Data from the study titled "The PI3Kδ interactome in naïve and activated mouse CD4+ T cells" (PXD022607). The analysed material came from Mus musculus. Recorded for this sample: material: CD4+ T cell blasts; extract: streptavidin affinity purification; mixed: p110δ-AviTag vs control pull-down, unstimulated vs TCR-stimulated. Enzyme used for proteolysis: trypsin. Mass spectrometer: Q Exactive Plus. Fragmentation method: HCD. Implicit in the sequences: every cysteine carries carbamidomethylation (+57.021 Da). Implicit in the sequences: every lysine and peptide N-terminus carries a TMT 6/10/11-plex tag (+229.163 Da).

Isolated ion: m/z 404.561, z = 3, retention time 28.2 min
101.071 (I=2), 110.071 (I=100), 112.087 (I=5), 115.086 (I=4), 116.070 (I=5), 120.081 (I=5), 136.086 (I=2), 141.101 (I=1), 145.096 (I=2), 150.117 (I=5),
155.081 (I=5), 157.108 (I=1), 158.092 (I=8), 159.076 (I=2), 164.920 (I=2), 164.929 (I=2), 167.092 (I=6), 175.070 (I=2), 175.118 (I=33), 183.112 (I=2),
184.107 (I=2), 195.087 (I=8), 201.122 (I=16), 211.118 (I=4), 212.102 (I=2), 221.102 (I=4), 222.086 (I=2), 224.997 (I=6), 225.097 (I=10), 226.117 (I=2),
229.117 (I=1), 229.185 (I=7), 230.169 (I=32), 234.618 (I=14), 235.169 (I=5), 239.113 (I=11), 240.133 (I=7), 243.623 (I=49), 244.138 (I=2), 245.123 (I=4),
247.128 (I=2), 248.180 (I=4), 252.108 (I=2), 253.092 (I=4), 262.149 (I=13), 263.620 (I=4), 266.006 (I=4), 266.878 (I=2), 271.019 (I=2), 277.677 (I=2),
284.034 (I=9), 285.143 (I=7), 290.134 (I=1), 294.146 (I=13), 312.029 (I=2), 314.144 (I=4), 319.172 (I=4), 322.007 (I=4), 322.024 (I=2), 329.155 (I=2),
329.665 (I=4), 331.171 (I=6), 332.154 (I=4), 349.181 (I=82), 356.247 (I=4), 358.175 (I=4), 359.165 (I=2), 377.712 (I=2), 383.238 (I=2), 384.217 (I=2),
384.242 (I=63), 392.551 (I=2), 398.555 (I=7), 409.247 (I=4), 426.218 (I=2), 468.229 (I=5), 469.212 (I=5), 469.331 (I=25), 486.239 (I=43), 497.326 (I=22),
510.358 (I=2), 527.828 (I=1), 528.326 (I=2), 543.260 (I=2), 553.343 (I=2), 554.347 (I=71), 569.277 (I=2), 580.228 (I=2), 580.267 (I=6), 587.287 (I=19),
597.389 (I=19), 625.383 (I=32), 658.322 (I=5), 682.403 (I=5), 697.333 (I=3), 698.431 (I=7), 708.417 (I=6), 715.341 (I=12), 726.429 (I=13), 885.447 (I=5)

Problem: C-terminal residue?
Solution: The residue is arginine (R).

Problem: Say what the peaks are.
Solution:
y1 +R: 175.118
y2 +S: 262.149
y3 +S: 349.181
y4 +H: 486.239
y4^2: 243.623
y5 +T: 587.287
y5^2: 294.146
y6 +A: 658.322
y6^2: 329.665
y7 +G: 715.341
y7^2: 358.175
y9 +GI: 885.447
b2 +PG: 384.242
b3 +I: 497.326
b4 +G: 554.347
b5 +A: 625.383
b6 +T: 726.429
y1-H2O: 157.108
y1-NH3: 158.092
y2-H2O: 244.138
y2-NH3: 245.123
y3-H2O: 331.171
y3-NH3: 332.154
y4-H2O: 468.229
y4-NH3: 469.212
y4-H2O^2: 234.618
y5-H2O: 569.277
y5-H2O^2: 285.143
y7-H2O: 697.333
b6-H2O: 708.417
a2: 356.247
a3: 469.331
a5: 597.389
a6: 698.431
p-H2O^3: 398.555
internal SS: 175.070
internal TH-CO: 211.118
internal TH-H2O: 221.102
internal HS: 225.097
internal TH: 239.113
H immonium: 110.071
R-NH3 immonium: 112.087
intact tag: 230.169

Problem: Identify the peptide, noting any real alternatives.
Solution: {"PGIGATHSSR": "very high, 99%"}

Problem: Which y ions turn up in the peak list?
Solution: y1, y2, y3, y4, y5, y6, y7 and y9.

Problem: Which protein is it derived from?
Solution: Small ribosomal subunit protein uS19 (Rps15, P62843), residues 131 to 140.

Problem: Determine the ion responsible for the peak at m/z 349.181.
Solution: Ion: y3. m/z: 349.181. Corresponds to the last 3 residues (SSR), charge 1+.

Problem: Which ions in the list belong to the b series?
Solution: b2, b3, b4, b5 and b6.